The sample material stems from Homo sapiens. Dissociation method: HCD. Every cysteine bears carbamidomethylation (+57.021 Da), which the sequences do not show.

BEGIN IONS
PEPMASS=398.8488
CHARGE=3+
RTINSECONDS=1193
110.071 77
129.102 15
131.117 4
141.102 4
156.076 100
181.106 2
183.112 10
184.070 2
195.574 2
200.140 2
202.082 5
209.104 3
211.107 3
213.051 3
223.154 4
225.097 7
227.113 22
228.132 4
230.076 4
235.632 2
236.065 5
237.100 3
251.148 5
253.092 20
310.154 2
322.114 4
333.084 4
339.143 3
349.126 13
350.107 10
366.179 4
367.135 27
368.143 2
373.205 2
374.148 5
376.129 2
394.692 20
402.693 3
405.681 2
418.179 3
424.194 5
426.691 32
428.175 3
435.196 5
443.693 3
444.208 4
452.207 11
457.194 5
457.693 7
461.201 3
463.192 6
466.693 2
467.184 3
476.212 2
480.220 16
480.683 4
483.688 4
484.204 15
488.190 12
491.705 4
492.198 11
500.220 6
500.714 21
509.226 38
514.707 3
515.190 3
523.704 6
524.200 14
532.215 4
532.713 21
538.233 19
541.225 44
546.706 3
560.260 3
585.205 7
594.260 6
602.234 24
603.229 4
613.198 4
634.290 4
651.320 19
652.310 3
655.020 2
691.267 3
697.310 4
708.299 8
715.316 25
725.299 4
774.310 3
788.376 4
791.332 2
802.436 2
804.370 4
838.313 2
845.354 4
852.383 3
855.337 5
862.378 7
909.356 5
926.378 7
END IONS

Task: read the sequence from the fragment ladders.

The precursor at m/z 398.8488, charge 3+, has a neutral mass of 1193.525 Da.

Beginning at water plus a proton (19.018), read the y ions from the C-terminus:
y1 156.076: +137.058 = H
y2 227.113: +71.037 = A
y3 374.148: +147.035 = M(+15.99)
y4 488.190: +114.042 = N
y5 602.234: +114.044 = N
y6 715.316: +113.082 = L/I
Delta (MH+ - last y): 479.22 = a gap of unknown composition

b ions read from the N-terminal end; the starting point is a proton (1.007):
b2 228.132: +227.125 = a mass that would fit A + R, or L/I + N, or Q + V
b4 480.220: +252.088 = a mass that would fit D + H

What the steps support is [227.125 Da][252.088 Da]LNNM(ox)AH; they leave the rest open. L is written for L/I.

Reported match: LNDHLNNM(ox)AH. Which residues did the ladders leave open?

- LN: calculated 227.127, observed 227.125
- DH: calculated 252.086, observed 252.088
Its calculated mass is 1193.525 Da, and the precursor gives 1193.525.

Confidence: 0.99
Marked peaks:
110.071 imm(H)
156.076 y1
200.140 a2
202.082 internal-ND-CO
209.104 y2-H2O
211.107 b2-NH3
223.154 internal-HL-CO
225.097 internal-DH-CO
227.113 y2
228.132 b2
230.076 internal-ND
251.148 internal-HL
253.092 internal-DH
366.179 internal-DHL
367.135 internal-NDH
374.148 y3
376.129 internal-NNM(ox)
394.692 y7-CH4SO 2+
418.179 y7-NH3 2+
424.194 y4-CH4SO
426.691 y7 2+
452.207 y8-CH4SO 2+
463.192 b4-NH3
480.220 b4
484.204 y8 2+
488.190 y4
509.226 y9-CH4SO 2+
532.215 y9-H2O 2+
532.713 y9-NH3 2+
538.233 y5-CH4SO
541.225 y9 2+
585.205 y5-NH3
602.234 y5
651.320 y6-CH4SO
715.316 y6
788.376 y7-CH4SO